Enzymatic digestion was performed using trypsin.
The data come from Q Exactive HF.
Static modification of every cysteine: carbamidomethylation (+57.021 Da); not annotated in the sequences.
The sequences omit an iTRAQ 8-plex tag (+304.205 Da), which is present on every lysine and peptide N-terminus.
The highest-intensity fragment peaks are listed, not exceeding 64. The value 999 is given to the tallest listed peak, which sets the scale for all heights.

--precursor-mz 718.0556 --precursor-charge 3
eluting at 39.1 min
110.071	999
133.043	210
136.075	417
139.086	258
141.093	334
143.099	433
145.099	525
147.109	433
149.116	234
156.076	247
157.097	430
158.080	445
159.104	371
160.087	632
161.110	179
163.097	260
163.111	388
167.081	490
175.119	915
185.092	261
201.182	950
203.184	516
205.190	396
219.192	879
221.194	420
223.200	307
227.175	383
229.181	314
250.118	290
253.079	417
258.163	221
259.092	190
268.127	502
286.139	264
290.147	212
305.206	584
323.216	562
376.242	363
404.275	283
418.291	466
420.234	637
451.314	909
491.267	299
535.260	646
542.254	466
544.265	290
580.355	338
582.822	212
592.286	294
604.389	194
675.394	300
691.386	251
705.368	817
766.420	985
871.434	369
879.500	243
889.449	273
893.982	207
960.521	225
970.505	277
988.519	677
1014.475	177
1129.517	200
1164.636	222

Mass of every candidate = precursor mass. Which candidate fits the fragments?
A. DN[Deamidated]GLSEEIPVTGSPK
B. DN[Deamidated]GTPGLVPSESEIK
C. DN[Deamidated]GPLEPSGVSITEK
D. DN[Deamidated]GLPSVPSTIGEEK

D

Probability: 99%
Marked peaks: 766.42 -> y4 | 451.31 -> y1 | 705.37 -> b4 | 988.52 -> b7 | 535.26 -> b2 | 420.23 -> b1 | 871.43 -> b6-H2O | 580.36 -> y2 | 592.29 -> b3 | 970.51 -> b7-H2O | 889.45 -> b6 | 286.14 -> int(N[Deamidated]GL) | 691.39 -> y3-H2O | 879.50 -> y5 | 960.52 -> a7 | 1164.64 -> y8 | 582.82 -> y8^2